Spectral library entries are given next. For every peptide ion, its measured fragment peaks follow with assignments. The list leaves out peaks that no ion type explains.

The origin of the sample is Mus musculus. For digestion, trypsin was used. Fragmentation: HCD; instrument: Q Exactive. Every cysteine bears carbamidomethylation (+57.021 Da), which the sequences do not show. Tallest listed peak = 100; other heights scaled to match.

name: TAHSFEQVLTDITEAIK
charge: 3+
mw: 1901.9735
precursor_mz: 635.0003
masses: [147.112, 310.149, 331.232, 401.177, 561.321, 673.292, 674.407, 789.434, 801.348, 890.479, 900.417, 1003.565]
heights: [24, 17, 18, 20, 28, 30, 28, 48, 91, 100, 60, 32]
annotation: ["y1", "b3", "y3", "b7++", "y5", "b6", "y6", "y7", "b7", "y8", "b8", "y9"]
Estimated confidence: confident, 99%

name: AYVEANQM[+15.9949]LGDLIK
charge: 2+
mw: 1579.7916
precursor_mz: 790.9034
masses: [129.102, 130.086, 136.075, 147.112, 201.123, 207.112, 229.117, 235.107, 235.141, 260.196, 263.138, 286.138, 300.154, 334.175, 373.280, 392.180, 463.216, 488.309, 545.326, 658.410, 741.448, 805.447, 916.479, 933.502, 983.547, 1047.547, 1054.586, 1101.552, 1118.584, 1183.625, 1229.614, 1230.605, 1247.627, 1346.685]
heights: [9, 12, 53, 22, 13, 79, 24, 100, 9, 11, 6, 7, 10, 26, 11, 5, 10, 6, 31, 22, 7, 14, 8, 9, 14, 23, 23, 5, 29, 23, 5, 6, 27, 11]
annotation: ["y1-H2O", "y1-NH3", "imm. Y", "y1", "internal VE-CO", "a2", "internal VE", "b2", "internal YV-CO", "y2", "internal YV", "internal LGD", "internal VEA", "b3", "y3", "internal YVE", "b4", "y4", "y5", "y6", "y7-CH4SO", "y7", "y8-NH3", "y8", "y9-CH4SO", "y9", "y10-CH4SO", "y10-NH3", "y10", "y11-CH4SO", "y11-H2O", "y11-NH3", "y11", "y12"]
Estimated confidence: confident, 99%

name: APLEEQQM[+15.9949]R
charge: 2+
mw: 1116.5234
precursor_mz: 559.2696
masses: [84.044, 86.096, 101.071, 102.055, 141.101, 169.096, 175.118, 340.184, 411.218, 491.748, 514.269, 523.746, 578.264, 643.308, 707.305, 772.355, 836.348, 885.434, 949.427]
heights: [21, 100, 13, 14, 92, 94, 72, 10, 12, 40, 11, 52, 15, 43, 54, 85, 79, 79, 53]
annotation: ["imm. E-H2O", "imm. L/I", "imm. Q", "imm. E", "a2", "b2", "y1", "internal PLE", "b4", "y8-CH4SO++", "y4-CH4SO", "y8++", "y4", "y5-CH4SO", "y5", "y6-CH4SO", "y6", "y7-CH4SO", "y7"]
Estimated confidence: confident, 99%